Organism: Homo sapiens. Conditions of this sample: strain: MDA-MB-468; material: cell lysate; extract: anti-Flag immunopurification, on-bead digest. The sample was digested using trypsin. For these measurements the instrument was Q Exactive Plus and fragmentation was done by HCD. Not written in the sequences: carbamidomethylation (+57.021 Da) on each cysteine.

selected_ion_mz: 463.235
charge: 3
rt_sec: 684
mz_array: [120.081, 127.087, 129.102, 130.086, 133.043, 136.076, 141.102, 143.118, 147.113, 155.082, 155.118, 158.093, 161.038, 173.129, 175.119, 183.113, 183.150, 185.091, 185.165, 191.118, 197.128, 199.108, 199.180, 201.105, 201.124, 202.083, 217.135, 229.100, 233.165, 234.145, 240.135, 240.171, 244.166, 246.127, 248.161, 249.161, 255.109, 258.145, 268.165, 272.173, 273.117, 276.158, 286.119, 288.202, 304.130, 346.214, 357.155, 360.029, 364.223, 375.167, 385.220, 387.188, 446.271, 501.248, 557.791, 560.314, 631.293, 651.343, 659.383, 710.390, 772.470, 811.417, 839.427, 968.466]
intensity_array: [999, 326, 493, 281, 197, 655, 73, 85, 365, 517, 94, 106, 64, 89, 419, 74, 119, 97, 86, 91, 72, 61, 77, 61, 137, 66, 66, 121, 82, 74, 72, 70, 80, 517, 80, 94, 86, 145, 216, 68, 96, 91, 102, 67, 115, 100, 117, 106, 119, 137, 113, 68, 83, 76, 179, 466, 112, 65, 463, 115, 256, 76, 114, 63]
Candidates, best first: {"CLLDRVPEEEK": "99%"}
Chemical formula: C58H98N16O21S
Backbone bonds with an ion: 5 of 10
Protein: Protein arginine N-methyltransferase 5 (PRMT5, O14744)
Position in protein: 344-354
Order not shown by the fragments: C1-L2, D4-V6, P7-E9
Labelled peaks: y(1)-H2O at 129.102, y(1)-NH3 at 130.086, a(1) at 133.043, y(1) at 147.113, a(2) at 246.127, y(2)-H2O at 258.145, y(2) at 276.158, y(3)-H2O at 387.188, y(8) 2+ at 501.248, y(9) 2+ at 557.791, y(5) at 631.293